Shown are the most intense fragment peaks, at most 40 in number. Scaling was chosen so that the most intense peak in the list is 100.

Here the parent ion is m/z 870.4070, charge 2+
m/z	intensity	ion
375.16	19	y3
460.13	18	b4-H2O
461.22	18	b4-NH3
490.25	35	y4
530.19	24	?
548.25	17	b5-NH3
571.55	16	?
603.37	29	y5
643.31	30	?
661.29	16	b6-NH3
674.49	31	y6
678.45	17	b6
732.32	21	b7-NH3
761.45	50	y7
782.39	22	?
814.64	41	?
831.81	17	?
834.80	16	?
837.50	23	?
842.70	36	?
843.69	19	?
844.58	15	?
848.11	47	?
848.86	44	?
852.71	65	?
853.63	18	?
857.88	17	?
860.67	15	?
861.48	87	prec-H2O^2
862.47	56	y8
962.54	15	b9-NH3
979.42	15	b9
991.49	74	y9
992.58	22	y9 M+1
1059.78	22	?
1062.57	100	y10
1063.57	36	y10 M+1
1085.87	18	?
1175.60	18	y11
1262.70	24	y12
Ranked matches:
1. QYADSLAETSALDEAR [0.99]
Mods: none
Molecular formula: C72H114N20O30
Theoretical neutral mass: 1738.8010 Da
Precursor error: -0.9 ppm
Explained intensity: 59%
Species: Trypanosoma brucei

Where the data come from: Sample origin: Trypanosoma brucei brucei TREU927. Reduction (TCEP), alkylation (iodoacetamide), Lys-C and trypsin digestion, Sep-Pak tC18 cleanup; LC-MS/MS on LTQ Orbitrap Elite, 120,000 resolution MS1, ion trap fragmentation. Sample conditions: strain: TREU927; material: affinity-purified mitoribosomal small subunit assembly intermediate. The peptides come from proteins digested with trypsin. The mass spectrometer was LTQ Orbitrap Elite. MS2 resolution: low (0.5 m/z tolerance).